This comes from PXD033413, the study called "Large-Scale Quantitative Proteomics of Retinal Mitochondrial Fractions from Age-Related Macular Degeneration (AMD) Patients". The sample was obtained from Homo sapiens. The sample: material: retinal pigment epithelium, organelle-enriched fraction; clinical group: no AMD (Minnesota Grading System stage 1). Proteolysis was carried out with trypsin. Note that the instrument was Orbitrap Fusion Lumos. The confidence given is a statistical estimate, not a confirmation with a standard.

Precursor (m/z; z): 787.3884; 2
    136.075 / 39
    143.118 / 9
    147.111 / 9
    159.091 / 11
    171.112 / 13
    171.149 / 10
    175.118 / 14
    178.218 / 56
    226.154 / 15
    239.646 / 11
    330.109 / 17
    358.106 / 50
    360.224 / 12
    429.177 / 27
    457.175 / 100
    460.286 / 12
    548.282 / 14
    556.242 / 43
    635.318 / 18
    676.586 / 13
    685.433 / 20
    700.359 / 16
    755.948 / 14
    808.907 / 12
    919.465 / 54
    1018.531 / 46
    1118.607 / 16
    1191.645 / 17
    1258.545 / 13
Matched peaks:
147.11  y1
360.22  y4
548.28  y6
635.32  y7
919.47  y11
1018.53  y12
358.11  b3
457.18  b4
556.24  b5
330.11  a3
429.18  a4
143.12  internal GI-CO
171.11  internal GI
Proposed peptide: C[Pyro-carbamidomethyl]DVVVVGGGISGMAAAK
Reliability: 70%
Alternative assignments: other (prob. 30%)
Observed mass: 1572.762 Da